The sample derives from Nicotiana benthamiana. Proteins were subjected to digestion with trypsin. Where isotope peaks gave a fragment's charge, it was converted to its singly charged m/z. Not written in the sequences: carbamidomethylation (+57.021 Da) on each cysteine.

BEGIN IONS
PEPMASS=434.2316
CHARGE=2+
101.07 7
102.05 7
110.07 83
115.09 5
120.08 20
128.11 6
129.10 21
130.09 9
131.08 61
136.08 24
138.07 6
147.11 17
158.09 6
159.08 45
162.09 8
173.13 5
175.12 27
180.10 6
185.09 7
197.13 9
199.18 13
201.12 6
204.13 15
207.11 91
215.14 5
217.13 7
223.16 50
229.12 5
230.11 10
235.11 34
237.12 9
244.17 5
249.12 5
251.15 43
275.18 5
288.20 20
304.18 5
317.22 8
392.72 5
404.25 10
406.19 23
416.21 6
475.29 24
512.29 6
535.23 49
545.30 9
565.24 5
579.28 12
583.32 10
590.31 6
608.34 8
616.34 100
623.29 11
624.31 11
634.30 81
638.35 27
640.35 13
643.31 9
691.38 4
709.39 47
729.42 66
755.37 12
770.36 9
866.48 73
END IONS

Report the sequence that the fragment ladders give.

The precursor appears at m/z 434.2316 with charge 2+; its neutral mass is 866.449 Da.

Reading the y ions from the C-terminus, with water plus a proton (19.018) as the start:
y1 147.11: +128.09 = K
y2 204.13: +57.02 = G
y3 317.22: +113.09 = L/I
y4 404.25: +87.03 = S
y5 475.29: +71.04 = A
y6 638.35: +163.06 = Y
y7 709.39: +71.04 = A
Interval from the last y ion to the full peptide (MH+): 158.07 = a gap that fits A + S, or G + T (order open)

Series: b; read from: N-terminus; start: a proton (1.007):
b2 159.08: +158.07 = a gap that fits A + S, or G + T (order open)
b3 230.11: +71.03 = A

These singly charged ions give only part of the sequence: [158.07 Da]AYASLGK. L = Leu or Ile.

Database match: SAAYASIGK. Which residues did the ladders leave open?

158.07 = SA (calculated 158.069)
Whole peptide: calculated 866.450 Da, measured 866.449.

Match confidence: confident, 99%
Assigned peaks: 129.10 is y1-H2O; 130.09 is y1-NH3; 131.08 is a2; 136.08 is Imm-Y; 147.11 is y1; 159.08 is b2; 204.13 is y2; 230.11 is b3; 317.22 is y3; 404.25 is y4; 475.29 is y5; 638.35 is y6; 691.38 is y7-H2O; 709.39 is y7